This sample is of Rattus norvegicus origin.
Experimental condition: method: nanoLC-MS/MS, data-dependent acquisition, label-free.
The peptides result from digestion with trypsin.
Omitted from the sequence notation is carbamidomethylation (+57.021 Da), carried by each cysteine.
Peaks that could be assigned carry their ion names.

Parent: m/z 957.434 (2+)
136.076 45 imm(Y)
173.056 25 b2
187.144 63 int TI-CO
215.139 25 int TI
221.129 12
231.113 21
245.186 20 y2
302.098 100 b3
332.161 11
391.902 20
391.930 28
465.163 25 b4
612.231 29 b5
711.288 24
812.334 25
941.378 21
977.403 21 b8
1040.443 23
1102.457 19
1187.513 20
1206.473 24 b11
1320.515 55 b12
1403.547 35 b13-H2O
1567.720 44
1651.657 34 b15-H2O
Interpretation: DGEYFVEHDGGNTFTIL [near certain]
Mods: none | Intensity explained: 65% | Cleavages seen: 8 of 16 | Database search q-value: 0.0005 | Precursor neutral mass: 1912.853 Da | Residues the ladder does not order: D1-G2, V6-H8, D9-G11, T13-T15